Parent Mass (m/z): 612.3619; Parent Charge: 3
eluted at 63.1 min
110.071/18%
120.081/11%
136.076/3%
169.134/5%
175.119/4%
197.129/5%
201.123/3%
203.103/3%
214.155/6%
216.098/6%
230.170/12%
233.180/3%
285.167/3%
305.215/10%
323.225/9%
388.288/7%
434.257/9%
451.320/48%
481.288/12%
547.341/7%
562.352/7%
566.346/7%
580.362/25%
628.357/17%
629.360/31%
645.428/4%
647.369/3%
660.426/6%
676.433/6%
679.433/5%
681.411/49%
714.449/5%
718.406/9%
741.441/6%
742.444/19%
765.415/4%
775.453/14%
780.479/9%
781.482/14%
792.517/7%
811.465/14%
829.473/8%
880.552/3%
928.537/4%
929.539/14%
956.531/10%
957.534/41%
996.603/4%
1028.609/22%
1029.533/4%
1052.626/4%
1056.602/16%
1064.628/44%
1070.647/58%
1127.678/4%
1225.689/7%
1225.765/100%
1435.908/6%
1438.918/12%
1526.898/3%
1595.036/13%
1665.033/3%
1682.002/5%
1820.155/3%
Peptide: RQPVFISQVVTEK[+304.2071], 99%
Mods: a TMTpro tag on K13
Elemental formula: C77[13C]7H140N20[15N]2O23
Error: +0.1 ppm
Cleavages seen: 9 of 12
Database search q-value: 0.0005
Source protein: Protein transport protein Sec31A (Sec31a, Q9Z2Q1)
Location: 423-435
Organism: Rattus norvegicus
Neutral mass: 1834.064 Da
Labelled peaks:
120.08: imm F
285.17: b2
305.22: cleaved tag
451.32: y1
481.29: b4
562.35: y2-18
580.36: y2
628.36: b5
681.41: y3
741.44: b6
780.48: y4
928.54: a8
956.53: b8

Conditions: Organism(s): Rattus norvegicus. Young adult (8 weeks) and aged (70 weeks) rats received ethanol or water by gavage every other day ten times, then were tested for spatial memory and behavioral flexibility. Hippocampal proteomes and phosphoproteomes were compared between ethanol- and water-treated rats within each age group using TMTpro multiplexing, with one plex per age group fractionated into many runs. Experimental condition: material: hippocampus; time: young adult (8 weeks old at start); tmt mix: ethanol gavage and water gavage rats; fraction: 2. Digestion enzyme: trypsin. Recorded on Q Exactive HF.